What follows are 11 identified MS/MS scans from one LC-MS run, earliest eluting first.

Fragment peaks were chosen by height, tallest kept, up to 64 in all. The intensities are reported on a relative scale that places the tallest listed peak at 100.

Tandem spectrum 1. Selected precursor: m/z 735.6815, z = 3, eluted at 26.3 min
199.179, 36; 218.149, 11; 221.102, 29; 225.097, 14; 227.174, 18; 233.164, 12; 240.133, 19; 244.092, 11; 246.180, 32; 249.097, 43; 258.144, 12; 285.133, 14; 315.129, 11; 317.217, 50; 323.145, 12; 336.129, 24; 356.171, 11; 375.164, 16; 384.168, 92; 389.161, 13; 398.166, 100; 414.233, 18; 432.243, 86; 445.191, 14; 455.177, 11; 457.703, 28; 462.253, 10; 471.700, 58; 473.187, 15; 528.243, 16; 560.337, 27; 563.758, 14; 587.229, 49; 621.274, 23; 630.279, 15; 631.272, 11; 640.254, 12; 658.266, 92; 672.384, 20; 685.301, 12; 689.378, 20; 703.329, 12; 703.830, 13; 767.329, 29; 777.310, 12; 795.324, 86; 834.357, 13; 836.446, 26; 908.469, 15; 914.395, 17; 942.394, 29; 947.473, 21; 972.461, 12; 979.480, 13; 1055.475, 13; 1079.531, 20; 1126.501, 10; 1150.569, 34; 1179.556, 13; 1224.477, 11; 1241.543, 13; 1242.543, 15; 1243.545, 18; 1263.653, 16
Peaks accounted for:
y3	317.217
y4	432.243
y5	560.337
y6	689.378
y7	836.446
y9	1079.531
y10	1150.569
y11	1263.653
b2	249.097
b3	336.129
b4	473.187
b5	587.229
b6	658.266
b7	795.324
b7 2+	398.166
b8	942.394
b8 2+	471.700
b9	1055.475
b9 2+	528.243
b10 2+	563.758
b11	1241.543
b11 2+	621.274
b12 2+	685.301
y4-H2O	414.233
y8-NH3	947.473
b4-H2O	455.177
b6-H2O	640.254
b7-H2O	777.310
b7-H2O 2+	389.161
a2	221.102
a4	445.191
a7	767.329
a8	914.395
HS internal	225.097
EK-H2O internal	240.133
DQ internal	244.092
EK internal	258.144
HF internal	285.133
ADQ internal	315.129
HNA internal	323.145
AHF internal	356.171
b11 isotope	1242.543
b11 2nd isotope	1243.545
Interpretation: (pyro)-QHSHNAHFLADQFEKDGLK
P(correct): 99%
Bonds covered: 15 of 18
Observed mass: 2204.023 Da

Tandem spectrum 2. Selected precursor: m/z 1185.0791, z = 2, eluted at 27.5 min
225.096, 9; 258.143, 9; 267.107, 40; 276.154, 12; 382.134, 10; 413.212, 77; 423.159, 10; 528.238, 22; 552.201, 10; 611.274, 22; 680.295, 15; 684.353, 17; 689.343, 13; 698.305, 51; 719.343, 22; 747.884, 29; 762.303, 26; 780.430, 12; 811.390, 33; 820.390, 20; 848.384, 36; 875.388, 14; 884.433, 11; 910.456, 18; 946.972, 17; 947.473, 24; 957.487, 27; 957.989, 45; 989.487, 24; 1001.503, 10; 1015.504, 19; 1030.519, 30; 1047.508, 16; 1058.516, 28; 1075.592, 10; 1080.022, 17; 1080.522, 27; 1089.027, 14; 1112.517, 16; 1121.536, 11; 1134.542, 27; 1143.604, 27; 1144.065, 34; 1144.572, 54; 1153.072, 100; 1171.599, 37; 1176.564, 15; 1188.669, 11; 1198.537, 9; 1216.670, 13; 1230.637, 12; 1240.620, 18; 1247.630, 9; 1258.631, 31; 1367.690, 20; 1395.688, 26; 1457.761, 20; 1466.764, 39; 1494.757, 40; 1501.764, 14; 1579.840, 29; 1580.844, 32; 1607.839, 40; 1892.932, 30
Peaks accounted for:
y2	276.154
y3	413.212
y4	528.238
y6	762.303
y7	875.388
y10	1198.537
y17 2+	989.487
b6	719.343
b7	848.384
b9	1058.516
b10	1171.599
b11	1258.631
b12	1395.688
b13	1494.757
b13 2+	747.884
b14	1607.839
b18 2+	1047.508
y2-H2O	258.143
y5-CH4SO	611.274
y6-CH4SO	698.305
y7-CH4SO	811.390
y8-CH4SO	910.456
y10-CH4SO	1134.542
y11-CH4SO	1247.630
y13-CH4SO	1457.761
y17-CH4SO 2+	957.487
b11-H2O	1240.620
b12-H2O 2+	689.343
b17-CH4SO	1892.932
a7	820.390
a9	1030.519
a10	1143.604
a11	1230.637
a12	1367.690
a13	1466.764
a14	1579.840
precursor-CH4SO 2+	1153.072
precursor-NH3 2+	1176.564
DHE internal	382.134
y17-CH4SO 2+ isotope	957.989
a14 isotope	1580.844
Interpretation: YLDGNREPIISHVISM(ox)DHEK
P(correct): 99%
Bonds covered: 12 of 19
Observed mass: 2368.144 Da

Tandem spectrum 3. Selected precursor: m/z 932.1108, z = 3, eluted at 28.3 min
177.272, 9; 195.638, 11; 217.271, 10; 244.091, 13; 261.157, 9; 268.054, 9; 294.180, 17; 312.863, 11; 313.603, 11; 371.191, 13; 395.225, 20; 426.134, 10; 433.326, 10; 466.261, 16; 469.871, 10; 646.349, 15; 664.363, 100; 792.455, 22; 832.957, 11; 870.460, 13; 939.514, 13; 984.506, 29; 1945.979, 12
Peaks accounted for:
y2	294.180
y3	395.225
y4	466.261
y6	664.363
y7	792.455
y8	939.514
b8	870.460
b9	984.506
y6-H2O	646.349
NE internal	244.091
PTAT internal	371.191
Interpretation: KLSLANNENYSGESSM(ox)NFKPTATFK
P(correct): 90%
Bonds covered: 8 of 24
Observed mass: 2793.311 Da

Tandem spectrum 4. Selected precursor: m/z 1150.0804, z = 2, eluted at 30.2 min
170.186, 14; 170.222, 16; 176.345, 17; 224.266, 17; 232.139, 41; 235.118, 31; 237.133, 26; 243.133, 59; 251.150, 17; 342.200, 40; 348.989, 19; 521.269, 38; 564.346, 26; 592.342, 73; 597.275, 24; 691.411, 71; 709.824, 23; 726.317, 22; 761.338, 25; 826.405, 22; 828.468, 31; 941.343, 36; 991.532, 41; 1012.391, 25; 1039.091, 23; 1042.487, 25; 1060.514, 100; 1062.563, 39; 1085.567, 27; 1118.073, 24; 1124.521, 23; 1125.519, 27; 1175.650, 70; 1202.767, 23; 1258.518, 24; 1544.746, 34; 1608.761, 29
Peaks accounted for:
y10	1124.521
y14	1608.761
b2	243.133
b3	342.200
b5	592.342
b6	691.411
b7	828.468
b8	991.532
b9	1062.563
b10	1175.650
y5-CH4SO	521.269
y8-CH4SO	826.405
y10-CH4SO	1060.514
a5	564.346
PHAYAG internal	597.275
y10 isotope	1125.519
Interpretation: IEVLHVHYAIPHAYAGYM(ox)AK
P(correct): 90%
Bonds covered: 8 of 19
Observed mass: 2298.146 Da

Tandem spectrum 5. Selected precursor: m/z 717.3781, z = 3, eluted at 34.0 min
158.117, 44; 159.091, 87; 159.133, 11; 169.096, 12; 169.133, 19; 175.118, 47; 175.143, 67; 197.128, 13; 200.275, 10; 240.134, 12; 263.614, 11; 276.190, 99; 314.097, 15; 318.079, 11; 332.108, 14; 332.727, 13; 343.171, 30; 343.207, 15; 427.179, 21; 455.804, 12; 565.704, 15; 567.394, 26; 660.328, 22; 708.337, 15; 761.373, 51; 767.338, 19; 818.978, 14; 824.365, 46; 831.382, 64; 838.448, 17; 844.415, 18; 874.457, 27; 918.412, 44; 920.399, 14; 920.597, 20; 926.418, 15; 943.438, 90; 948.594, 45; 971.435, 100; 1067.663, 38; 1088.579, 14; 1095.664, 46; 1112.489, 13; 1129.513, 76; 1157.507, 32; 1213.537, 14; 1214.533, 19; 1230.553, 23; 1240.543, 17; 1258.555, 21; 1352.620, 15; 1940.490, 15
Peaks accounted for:
y1	175.118
y3	343.207
y7	831.382
y8	918.412
b5	567.394
b6 2+	332.727
b10	948.594
b11	1095.664
a10	920.597
a11	1067.663
Interpretation: RALILPVGGAFHSPMMEPAR
P(correct): 90%
Bonds covered: 8 of 19
Observed mass: 2149.112 Da

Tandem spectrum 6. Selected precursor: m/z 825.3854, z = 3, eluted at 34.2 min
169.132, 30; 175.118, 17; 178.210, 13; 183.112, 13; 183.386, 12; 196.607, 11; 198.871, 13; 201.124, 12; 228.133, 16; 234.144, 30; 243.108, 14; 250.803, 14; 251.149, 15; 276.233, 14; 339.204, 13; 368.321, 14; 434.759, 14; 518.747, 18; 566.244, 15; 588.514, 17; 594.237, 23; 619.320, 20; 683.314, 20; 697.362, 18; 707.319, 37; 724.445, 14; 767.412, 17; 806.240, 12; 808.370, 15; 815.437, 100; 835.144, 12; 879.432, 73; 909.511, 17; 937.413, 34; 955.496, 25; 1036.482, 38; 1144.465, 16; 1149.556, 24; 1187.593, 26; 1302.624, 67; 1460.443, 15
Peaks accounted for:
y1	175.118
y5	683.314
y7	879.432
b5	594.237
b6	707.319
b7	808.370
b8	937.413
b9	1036.482
b9 2+	518.747
b10	1149.556
y4-H2O	566.244
y5-CH4SO	619.320
y7-CH4SO	815.437
Interpretation: GDFHHITEVINQGM(ox)PVVM(ox)FDR
P(correct): 90%
Bonds covered: 9 of 20
Observed mass: 2473.134 Da
Likely co-fragmented peptide: DSGRPALIVYDDLSK [z=2] - y2 234.144, b7 697.362, b9 909.511, b11 1187.593, b12 1302.624

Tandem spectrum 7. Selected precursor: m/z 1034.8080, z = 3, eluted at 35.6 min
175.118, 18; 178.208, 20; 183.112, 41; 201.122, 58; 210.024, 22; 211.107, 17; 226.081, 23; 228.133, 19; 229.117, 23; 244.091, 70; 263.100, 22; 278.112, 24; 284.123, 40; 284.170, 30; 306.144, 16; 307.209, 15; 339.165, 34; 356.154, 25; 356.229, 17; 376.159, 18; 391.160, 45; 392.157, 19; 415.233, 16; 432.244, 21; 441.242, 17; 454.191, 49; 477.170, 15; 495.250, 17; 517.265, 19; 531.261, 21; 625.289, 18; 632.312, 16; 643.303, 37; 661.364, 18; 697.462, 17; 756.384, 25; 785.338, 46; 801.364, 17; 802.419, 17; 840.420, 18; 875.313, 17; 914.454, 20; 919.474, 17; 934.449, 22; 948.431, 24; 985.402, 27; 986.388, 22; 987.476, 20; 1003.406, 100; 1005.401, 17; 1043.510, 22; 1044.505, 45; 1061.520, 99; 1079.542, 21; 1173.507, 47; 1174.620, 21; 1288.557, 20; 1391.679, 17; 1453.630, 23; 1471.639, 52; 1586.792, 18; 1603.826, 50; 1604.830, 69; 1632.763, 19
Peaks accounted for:
y2	284.170
y6	785.338
y8	1003.406
y10	1173.507
y13	1471.639
b6	643.303
b7	756.384
b9	914.454
b10	1061.520
b10 2+	531.261
y8-H2O	985.402
y8-NH3	986.388
y13-H2O	1453.630
b6-H2O	625.289
b10-H2O	1043.510
b10-NH3	1044.505
TGF internal	306.144
PSNG internal	356.154
KNI internal	356.229
Interpretation: IGDDKNITGFIVENDPSNGISMNEEEHK
P(correct): 90%
Bonds covered: 9 of 27
Observed mass: 3101.402 Da

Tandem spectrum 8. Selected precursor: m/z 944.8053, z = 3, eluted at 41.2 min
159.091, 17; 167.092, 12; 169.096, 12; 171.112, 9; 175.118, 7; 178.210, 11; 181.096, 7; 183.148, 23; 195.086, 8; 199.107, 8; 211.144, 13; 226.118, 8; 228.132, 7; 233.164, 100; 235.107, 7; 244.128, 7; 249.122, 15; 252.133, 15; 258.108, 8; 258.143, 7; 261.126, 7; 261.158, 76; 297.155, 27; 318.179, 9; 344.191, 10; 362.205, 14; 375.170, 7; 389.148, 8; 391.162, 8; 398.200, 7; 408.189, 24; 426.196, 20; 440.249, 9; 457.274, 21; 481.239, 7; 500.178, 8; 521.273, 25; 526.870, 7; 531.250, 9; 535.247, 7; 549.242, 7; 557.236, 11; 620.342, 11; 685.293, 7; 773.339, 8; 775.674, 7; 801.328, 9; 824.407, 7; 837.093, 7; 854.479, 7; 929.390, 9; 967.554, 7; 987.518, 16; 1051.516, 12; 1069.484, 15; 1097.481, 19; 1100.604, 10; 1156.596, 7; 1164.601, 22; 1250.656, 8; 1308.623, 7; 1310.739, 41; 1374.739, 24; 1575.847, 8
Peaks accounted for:
y3	408.189
y4	521.273
y5	620.342
y9	1051.516
y10	1164.601
y12	1374.739
y22 3+	824.407
b2	261.158
b3	362.205
y2-NH3	244.128
y3-NH3	391.162
y4-CH4SO	457.274
y9-CH4SO	987.518
y10-CH4SO	1100.604
y12-CH4SO	1310.739
y15-CH4SO	1575.847
b3-H2O	344.191
a2	233.164
GH-CO internal	167.092
PA internal	169.096
IG internal	171.112
TP-H2O internal	181.096
PI-CO internal	183.148
GH internal	195.086
TP internal	199.107
PI internal	211.144
FT internal	249.122
QE internal	258.108
LM(ox) internal	261.126
PAQ internal	297.155
LM(ox)N internal	375.170
QEM internal	389.148
TPAQ internal	398.200
PAQE internal	426.196
PAQEM internal	557.236
PAQEMQ internal	685.293
Imm-W	159.091
Interpretation: IFTPAQEMQFAGHPIIGTSWVLM(ox)NK
P(correct): 90%
Bonds covered: 8 of 24
Observed mass: 2831.394 Da

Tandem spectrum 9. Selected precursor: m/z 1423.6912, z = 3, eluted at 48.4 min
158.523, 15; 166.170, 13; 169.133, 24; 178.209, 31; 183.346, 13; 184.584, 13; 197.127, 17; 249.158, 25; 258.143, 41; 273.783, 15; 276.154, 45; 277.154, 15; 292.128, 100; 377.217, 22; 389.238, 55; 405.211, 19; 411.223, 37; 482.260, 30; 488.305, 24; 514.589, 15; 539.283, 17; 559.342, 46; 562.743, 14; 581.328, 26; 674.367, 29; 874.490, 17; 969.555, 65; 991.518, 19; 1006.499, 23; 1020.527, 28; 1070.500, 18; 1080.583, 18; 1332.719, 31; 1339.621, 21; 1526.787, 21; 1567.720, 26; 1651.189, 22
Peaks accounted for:
y2	276.154
y3	389.238
y4	488.305
y5	559.342
y6	674.367
y9	969.555
y18 2+	991.518
b3	292.128
b4	405.211
b12	1339.621
b14	1567.720
y2-H2O	258.143
y10-NH3	1080.583
a4	377.217
PV-CO internal	169.133
PV internal	197.127
YL-CO internal	249.158
YL internal	277.154
PVVD internal	411.223
PVVDA internal	482.260
PVVDAV internal	581.328
Interpretation: GAYLYDEDGNKLIDYINSWGPM(ox)VLGHAYQPVVDAVIEK
P(correct): 90%
Bonds covered: 11 of 37
Observed mass: 4268.052 Da

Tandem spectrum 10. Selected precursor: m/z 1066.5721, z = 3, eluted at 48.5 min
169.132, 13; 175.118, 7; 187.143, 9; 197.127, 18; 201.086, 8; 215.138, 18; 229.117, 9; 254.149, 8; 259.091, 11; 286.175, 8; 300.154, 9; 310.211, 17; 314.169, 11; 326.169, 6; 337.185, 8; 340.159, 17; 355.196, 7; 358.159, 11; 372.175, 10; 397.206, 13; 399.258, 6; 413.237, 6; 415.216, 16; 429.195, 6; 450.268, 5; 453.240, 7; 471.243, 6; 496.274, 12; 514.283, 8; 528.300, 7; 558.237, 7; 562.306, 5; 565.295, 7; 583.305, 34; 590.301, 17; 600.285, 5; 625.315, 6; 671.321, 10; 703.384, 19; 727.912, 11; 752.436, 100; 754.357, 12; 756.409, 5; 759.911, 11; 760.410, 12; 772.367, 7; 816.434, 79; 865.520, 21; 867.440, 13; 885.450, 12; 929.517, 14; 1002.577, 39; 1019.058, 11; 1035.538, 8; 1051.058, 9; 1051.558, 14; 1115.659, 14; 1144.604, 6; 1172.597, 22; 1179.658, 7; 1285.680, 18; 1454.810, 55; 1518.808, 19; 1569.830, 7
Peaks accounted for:
y1	175.118
y7	816.434
y8	929.517
y10	1179.658
y13	1518.808
y13 2+	759.911
y19 2+	1051.058
b2	215.138
b4	399.258
b5	528.300
b7	756.409
b8	885.450
y7-CH4SO	752.436
y8-CH4SO	865.520
y9-CH4SO	1002.577
y10-CH4SO	1115.659
y13-CH4SO	1454.810
y13-CH4SO 2+	727.912
y14-CH4SO	1569.830
y19-CH4SO 2+	1019.058
b2-H2O	197.127
b3-H2O	310.211
b8-H2O	867.440
a2	187.143
PVG internal	254.149
TIA internal	286.175
AEV internal	300.154
IAE internal	314.169
LDP internal	326.169
PNQ internal	340.159
PVGT internal	355.196
EVE internal	358.159
EEL internal	372.175
IAEV internal	413.237
TIAE internal	415.216
AEVE internal	429.195
PNQI internal	453.240
VEEL internal	471.243
PVGTLD internal	583.305
PNQIH internal	590.301
PNQIHI internal	703.384
y13 2+ isotope	760.410
y19 2+ isotope	1051.558
Interpretation: ITIAEVEELVPVGTLDPNQIHIPGIM(ox)VQR
P(correct): 90%
Bonds covered: 11 of 28
Observed mass: 3196.694 Da

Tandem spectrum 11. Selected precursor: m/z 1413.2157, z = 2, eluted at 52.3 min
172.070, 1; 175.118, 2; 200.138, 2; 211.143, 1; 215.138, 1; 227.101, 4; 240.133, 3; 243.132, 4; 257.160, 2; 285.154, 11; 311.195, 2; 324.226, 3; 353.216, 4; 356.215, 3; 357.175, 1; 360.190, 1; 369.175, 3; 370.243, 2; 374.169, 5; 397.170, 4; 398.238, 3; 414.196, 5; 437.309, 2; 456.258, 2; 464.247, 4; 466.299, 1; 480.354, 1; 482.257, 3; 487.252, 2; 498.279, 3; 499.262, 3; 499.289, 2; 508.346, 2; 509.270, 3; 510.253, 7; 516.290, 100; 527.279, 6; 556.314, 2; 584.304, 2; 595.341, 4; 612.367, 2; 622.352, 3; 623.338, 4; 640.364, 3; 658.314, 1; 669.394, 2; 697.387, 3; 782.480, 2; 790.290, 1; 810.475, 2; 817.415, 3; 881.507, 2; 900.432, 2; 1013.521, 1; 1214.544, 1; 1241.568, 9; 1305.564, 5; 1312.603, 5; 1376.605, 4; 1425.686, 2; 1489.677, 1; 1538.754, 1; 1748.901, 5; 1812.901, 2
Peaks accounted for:
y1	175.118
y4	516.290
y7	817.415
y11	1305.564
y12	1376.605
y13	1489.677
y16	1812.901
b3	285.154
b4	398.238
b5	527.279
b6	640.364
b9	1013.521
y4-H2O	498.279
y4-NH3	499.262
y11-CH4SO	1241.568
y12-CH4SO	1312.603
y13-CH4SO	1425.686
y16-CH4SO	1748.901
b5-H2O	509.270
b5-NH3	510.253
b6-H2O	622.352
b6-NH3	623.338
a3	257.160
a4	370.243
a6	612.367
GN internal	172.070
LP internal	211.143
IE-CO internal	215.138
PE internal	227.101
IE internal	243.132
PLL internal	324.226
IEL internal	356.215
NIE internal	357.175
PEF internal	374.169
SDPP internal	397.170
GNIE internal	414.196
PLLL internal	437.309
LPEF internal	487.252
PLLLA internal	508.346
PEFPL internal	584.304
PEFPLL internal	697.387
Interpretation: IGNIELPEFPLLLAPM(ox)EDVSDPPFR
P(correct): 90%
Bonds covered: 11 of 24
Observed mass: 2824.417 Da

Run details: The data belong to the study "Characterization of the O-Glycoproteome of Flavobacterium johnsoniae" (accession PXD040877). Taxonomy: Flavobacterium johnsoniae UW101. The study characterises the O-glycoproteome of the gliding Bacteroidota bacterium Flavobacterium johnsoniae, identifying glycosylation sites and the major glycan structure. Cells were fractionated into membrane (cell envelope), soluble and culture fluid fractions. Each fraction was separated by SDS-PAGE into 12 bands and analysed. The sample: strain: UW101; material: soluble fraction; extract: SDS-PAGE gel bands, trypsin digest. Peptides were generated by digestion with trypsin. Instrument used: Orbitrap Fusion Lumos.